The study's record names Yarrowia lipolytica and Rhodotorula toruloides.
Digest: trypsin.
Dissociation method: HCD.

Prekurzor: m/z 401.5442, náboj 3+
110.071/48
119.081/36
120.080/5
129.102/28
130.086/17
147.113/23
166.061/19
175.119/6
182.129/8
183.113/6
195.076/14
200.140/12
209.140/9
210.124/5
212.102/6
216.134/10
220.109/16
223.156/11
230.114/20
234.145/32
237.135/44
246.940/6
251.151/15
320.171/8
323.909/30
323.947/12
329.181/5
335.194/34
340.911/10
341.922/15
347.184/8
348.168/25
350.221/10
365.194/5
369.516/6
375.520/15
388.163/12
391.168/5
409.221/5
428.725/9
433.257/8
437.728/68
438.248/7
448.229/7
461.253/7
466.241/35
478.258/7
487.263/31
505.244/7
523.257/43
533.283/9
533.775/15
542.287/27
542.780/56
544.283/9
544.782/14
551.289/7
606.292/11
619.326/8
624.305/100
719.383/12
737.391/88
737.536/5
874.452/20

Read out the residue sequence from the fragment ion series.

The uncharged mass of the precursor at m/z 401.5442 (3+) is 1201.611 Da.

We read the y series from the C-terminus, starting from water plus a proton (19.018):
y1 147.113: +128.095 = K
y2 234.145: +87.032 = S
y3 335.194: +101.049 = T
y5 523.257: +188.063 = tentatively G + M, or S + T, order unknown
y6 624.305: +101.048 = T
y8 874.452: +250.147 = tentatively H + L/I, order unknown
Last y ion to MH+: 328.17 = residues left unassigned

Series: b; read from: N-terminus; start: a proton (1.007):
b2 230.114: +229.107 = tentatively Q + T, order unknown
b3 329.181: +99.067 = V
b4 466.241: +137.060 = H
b ion 737.391: +271.150 = residues left unassigned

Joining the ladders at b 466.241 and y 624.305: 113.08 = L/I
Joining the ladders at b 737.391 and y 523.257: 57.02 = G
Joining the ladders at b 737.391 and y 335.194: 131.04 = M

These steps get as far as <229.107>VHLTGMTSK, leaving the gaps open. Each L may be isoleucine.

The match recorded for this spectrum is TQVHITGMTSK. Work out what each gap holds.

229.107: TQ, 229.106 by calculation
Its calculated mass is 1201.613 Da, and the precursor gives 1201.611.

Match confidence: almost certain
Annotation:
110.071  immonium H
129.102  y1-18
130.086  y1-17
147.113  y1
209.140  int VH-28
212.102  b2-18
216.134  y2-18
223.156  int HI-28
230.114  b2
234.145  y2
237.135  int VH
251.151  int HI
329.181  b3
335.194  y3
350.221  int VHI
365.194  int QVH
391.168  int TGMT
409.221  int HITG
428.725  y8-18(2+)
437.728  y8(2+)
438.248  a4
448.229  b4-18
466.241  b4
478.258  y9-18(2+)
487.263  y9(2+)
505.244  y5-18
523.257  y5
542.287  y10-18(2+)
542.780  y10-17(2+)
551.289  y10(2+)
606.292  y6-18
624.305  y6
719.383  b7-18
737.391  b7
874.452  y8